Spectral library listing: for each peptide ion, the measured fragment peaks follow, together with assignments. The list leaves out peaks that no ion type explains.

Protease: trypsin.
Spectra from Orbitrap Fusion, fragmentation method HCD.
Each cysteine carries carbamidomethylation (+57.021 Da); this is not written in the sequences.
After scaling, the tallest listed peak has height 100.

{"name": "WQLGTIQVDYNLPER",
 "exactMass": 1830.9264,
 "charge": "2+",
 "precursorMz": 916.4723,
 "peaks": [[159.091, 100, "imm W"], [171.112, 9, "int. LG"], [175.118, 38, "y1"], [187.143, 16, "int. TI-28"], [197.128, 13, "int. TI-18"], [200.138, 10, "int. QV-28"], [214.154, 8, "int. QL-28"], [215.138, 19, "int. TI"], [228.133, 16, "int. QV"], [242.149, 20, "int. QL"], [254.149, 13, "int. LGT-18"], [272.159, 9, "int. LGT"], [287.149, 11, "a2"], [298.117, 61, "b2-17"], [299.170, 9, "int. QLG"], [315.144, 92, "b2"], [384.186, 11, "y3-17"], [401.212, 48, "y3"], [428.227, 11, "b3"], [514.296, 10, "y4"], [568.283, 8, "b5-18"], [791.399, 37, "y6"], [906.426, 33, "y7"], [1005.493, 35, "y8"], [1115.531, 8, "y9-18"], [1116.528, 14, "y9-17"], [1133.550, 61, "y9"], [1246.635, 30, "y10"], [1347.680, 14, "y11"], [1404.703, 53, "y12"], [1517.783, 44, "y13"]]}
Reliability: very high, 99%

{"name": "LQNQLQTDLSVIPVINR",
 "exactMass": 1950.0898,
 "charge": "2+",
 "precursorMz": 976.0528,
 "peaks": [[175.119, 14, "y1"], [189.087, 5, "int. TD-28"], [197.128, 8, "int. PV"], [201.123, 7, "int. LS"], [217.082, 28, "int. TD"], [225.123, 7, "b2-17"], [229.118, 6, "int. DL"], [242.150, 28, "b2"], [243.109, 19, "int. QN"], [289.162, 14, "y2"], [316.150, 49, "int. DLS"], [339.166, 5, "b3-17"], [356.193, 18, "b3"], [402.247, 9, "y3"], [467.225, 6, "b4-17"], [484.251, 18, "b4"], [581.341, 6, "y5-17"], [597.336, 13, "b5"], [598.367, 100, "y5"], [711.452, 26, "y6"], [810.519, 10, "y7"], [897.552, 23, "y8"], [1010.637, 16, "y9"], [1125.667, 13, "y10"], [1226.709, 39, "y11"], [1337.752, 10, "y12-17"], [1354.768, 33, "y12"], [1467.853, 21, "y13"], [1709.959, 5, "y15"]]}
Reliability: very high, 99%